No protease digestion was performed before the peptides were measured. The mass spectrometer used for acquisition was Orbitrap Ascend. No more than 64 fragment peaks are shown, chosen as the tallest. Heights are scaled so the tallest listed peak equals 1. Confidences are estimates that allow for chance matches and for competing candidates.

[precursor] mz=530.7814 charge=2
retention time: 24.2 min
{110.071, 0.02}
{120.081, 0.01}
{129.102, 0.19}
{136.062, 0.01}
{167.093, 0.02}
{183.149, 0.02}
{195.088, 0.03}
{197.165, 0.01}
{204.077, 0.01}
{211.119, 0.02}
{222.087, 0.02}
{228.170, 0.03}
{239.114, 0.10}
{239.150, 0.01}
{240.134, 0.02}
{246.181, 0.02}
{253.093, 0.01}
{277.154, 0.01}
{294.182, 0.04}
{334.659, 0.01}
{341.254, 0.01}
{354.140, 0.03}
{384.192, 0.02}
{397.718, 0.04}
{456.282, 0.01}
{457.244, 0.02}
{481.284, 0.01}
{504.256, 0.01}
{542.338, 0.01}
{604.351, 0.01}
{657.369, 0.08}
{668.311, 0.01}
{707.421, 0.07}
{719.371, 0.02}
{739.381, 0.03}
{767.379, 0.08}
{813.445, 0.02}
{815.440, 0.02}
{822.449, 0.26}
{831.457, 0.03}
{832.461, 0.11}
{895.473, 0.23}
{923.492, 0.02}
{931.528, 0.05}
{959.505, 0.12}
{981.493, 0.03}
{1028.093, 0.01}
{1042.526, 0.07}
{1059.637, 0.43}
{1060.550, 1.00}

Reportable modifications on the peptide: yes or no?
No, none to report.

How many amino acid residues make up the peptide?
Residues: 9.

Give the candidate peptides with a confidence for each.
1. THDSRAVKF, 99%

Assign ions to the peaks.
H immonium (110.071); F immonium (120.081); a_2 (211.119); b_2 (239.114); y_2-NH3 (277.154); y_2 (294.182); b_6++ (334.659); b_3 (354.140); b_7++ (384.192); b_6 (668.311); y_6 (707.421); a_7 (739.381); b_7 (767.379); y_7 (822.449); b_8 (895.473); y_8 (959.505); prec (1060.550)
Looks chimeric with: KVIDTQQKV, charge 2, m/z 529.81; its peaks: b_2 (228.170); y_2 (246.181); b_3 (341.254); b_4 (456.282); b_7 (813.445); y_7 (831.457)